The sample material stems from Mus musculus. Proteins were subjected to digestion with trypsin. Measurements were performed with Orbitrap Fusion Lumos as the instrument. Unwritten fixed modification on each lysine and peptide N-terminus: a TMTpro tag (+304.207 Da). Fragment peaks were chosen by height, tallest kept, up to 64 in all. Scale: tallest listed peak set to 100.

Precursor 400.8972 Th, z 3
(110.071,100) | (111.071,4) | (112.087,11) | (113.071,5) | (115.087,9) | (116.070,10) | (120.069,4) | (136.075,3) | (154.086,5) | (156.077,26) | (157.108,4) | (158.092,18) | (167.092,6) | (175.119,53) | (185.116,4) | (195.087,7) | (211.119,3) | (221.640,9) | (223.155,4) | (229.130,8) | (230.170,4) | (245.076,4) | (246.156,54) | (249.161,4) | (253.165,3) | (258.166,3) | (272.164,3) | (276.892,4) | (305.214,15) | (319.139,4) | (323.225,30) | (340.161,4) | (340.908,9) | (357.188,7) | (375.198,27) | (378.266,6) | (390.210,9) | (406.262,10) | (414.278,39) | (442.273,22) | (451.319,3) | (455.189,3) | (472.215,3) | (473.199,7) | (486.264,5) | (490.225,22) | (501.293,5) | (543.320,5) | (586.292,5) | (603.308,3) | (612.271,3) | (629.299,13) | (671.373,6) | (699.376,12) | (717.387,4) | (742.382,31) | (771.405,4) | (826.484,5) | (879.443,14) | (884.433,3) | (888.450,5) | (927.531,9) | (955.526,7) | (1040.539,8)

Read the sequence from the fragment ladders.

Neutral mass 1199.670 Da (precursor m/z 400.8972, 3+).

y ladder as read from the C-terminus, with water plus a proton (19.018) as the base:
y1 175.119: +156.101 = R
y2 246.156: +71.037 = A
y3 375.198: +129.042 = E
y4 490.225: +115.027 = D
From the last y ion to the intact peptide (MH+): 710.45 = a gap, not read here

b series, N-terminal residue first, counted from a proton (1.007):
b1 442.273: +441.266 = H with the terminal +304.21
b? 826.484: +384.211 = a gap, not read here
b? 955.526: +129.042 = E
From the last b ion to the whole peptide (MH+ - H2O): 227.14 = perhaps A + R, or L/I + N, or Q + V (order unknown)

The complement of y 490.225 lies 269.19 from b 442.273: perhaps L/I + R (order unknown)

Reading, N- to C-terminus: H{269.19}DEAR (unresolved stretches are given as masses).

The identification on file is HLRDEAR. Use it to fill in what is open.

LR accounts for the 269.19 gap (calc. 269.185).
Peptide mass: 1199.670 Da (calculated).

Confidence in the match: 0.99
Assigned peaks: immonium H 110.07, y2 246.16, y1 175.12, a1 414.28, y6-NH3 742.38, y3 375.20, b1 442.27, y4 490.23, y1-NH3 158.09, intact tag 305.21, y5-NH3 629.30, immonium R-NH3 112.09, b1++ 221.64, a5 927.53, y2-NH3 229.13, y3-H2O 357.19, y4-NH3 473.20, b5 955.53, b4 826.48, int(DE) 245.08, y1-H2O 157.11, y4-H2O 472.22